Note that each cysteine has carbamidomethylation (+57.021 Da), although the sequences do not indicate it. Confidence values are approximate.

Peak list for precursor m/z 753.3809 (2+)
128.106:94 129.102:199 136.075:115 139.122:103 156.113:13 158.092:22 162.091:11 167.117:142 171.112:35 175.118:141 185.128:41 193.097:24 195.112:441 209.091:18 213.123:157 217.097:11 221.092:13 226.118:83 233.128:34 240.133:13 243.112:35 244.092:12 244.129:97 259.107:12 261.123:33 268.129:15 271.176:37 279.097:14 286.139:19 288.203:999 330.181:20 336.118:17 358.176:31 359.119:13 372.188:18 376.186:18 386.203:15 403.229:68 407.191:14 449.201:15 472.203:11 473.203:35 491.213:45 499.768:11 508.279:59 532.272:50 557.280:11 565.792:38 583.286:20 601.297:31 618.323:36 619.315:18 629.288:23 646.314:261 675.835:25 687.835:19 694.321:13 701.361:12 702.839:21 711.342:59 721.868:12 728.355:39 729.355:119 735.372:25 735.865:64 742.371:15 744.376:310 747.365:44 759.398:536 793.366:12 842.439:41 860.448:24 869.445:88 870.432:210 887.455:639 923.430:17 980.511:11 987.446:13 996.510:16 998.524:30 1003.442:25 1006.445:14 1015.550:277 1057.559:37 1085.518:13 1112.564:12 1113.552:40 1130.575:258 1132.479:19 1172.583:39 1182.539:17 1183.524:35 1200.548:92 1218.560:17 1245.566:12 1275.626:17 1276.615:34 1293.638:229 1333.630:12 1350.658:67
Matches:
1. (+42.01)-LGYDKQLNEDLR | 0.85
Modifications: acetylation on the N-terminus
Elemental formula: C65H104N18O23
Monoisotopic mass: 1504.7522 Da
Precursor mass error: -3.3 ppm
Explained intensity: 81%
Protein: Porin (Fjoh_1779, A5FJ03)
Location: 255-266
Observed mass: 1504.747 Da
Stretches of unproven order: none
Annotated peaks:
128.106  a1
136.075  immonium Y
158.092  y1-NH3
175.118  y1
185.128  a2
193.097  int GY-CO
195.112  b2-H2O
213.123  b2
221.092  int GY
244.092  int NE
244.129  int DK
271.176  y2-NH3
279.097  int YD
288.203  y2
336.118  int GYD
358.176  b3-H2O
359.119  int NED
372.188  int DKQ
376.186  b3
386.203  y3-NH3
403.229  y3
407.191  int YDK
472.203  int LNED
473.203  b4-H2O
491.213  b4
499.768  y8-NH3++
508.279  y8++
532.272  y4
557.280  y9-NH3++
565.792  y9++
601.297  b5-H2O
629.288  y5-NH3
646.314  y5
675.835  y11++
729.355  b6-H2O
742.371  y6-NH3
744.376  prec-H2O++
747.365  b6
759.398  y6
842.439  b7-H2O
860.448  b7
869.445  y7-H2O
870.432  y7-NH3
887.455  y7
998.524  y8-NH3
1015.550  y8
1085.518  b9-H2O
1112.564  y9-H2O
1113.552  y9-NH3
1130.575  y9
1200.548  b10-H2O
1218.560  b10
1275.626  y10-H2O
1276.615  y10-NH3
1293.638  y10
1333.630  y11-NH3
1350.658  y11

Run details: Sample species: Flavobacterium johnsoniae UW101. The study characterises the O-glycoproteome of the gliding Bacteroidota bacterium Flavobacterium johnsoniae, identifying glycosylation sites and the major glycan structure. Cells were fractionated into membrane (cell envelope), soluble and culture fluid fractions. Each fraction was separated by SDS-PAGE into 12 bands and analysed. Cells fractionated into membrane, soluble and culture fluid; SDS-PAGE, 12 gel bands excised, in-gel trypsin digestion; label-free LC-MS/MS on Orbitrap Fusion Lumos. Sample details: strain: UW101; extract: SDS-PAGE gel bands, trypsin digest. The digesting enzyme was trypsin. Spectra were acquired on Orbitrap Fusion Lumos.